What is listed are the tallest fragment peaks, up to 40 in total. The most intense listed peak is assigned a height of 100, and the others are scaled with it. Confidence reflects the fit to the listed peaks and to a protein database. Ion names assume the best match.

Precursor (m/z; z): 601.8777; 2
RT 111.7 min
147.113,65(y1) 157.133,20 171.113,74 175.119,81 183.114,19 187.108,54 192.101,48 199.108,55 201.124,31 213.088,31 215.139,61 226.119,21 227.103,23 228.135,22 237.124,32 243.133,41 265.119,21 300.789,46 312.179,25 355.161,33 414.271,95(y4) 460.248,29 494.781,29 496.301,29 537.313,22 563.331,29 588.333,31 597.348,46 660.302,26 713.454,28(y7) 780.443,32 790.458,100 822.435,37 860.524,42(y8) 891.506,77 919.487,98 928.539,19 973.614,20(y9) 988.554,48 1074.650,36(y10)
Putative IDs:
#1 KTLFSVLPGLK (prob. 0.99)
Modified residues: none | Elemental formula: C58H99N13O14 | Monoisotopic mass: 1201.7434 Da | Error: -2.2 ppm | Share of listed intensity explained: 17% | Cleavages seen: 6 of 10 | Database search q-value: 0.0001 | Protein: Inter alpha-trypsin inhibitor, heavy chain 4 (Itih4, F7EYF5) | Taxon: Rattus norvegicus | Residues the ladder does not order: S5-L7, P8-L10
Further peaks fit a co-eluting peptide: DVPTGGIFQLR [z=2] - y1 175.119, y4 563.331, y7 790.458, y8 891.506, y9 988.554

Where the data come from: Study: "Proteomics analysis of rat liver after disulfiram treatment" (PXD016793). The sample material stems from Rattus norvegicus. Recorded for this sample: strain: Sprague-Dawley; material: liver; treatment: disulfiram; dose: 100 mg/kg body weight; medium: standard diet; time: 12 weeks. The proteins underwent trypsin digestion. The spectra come from Q Exactive, and fragmentation was by HCD.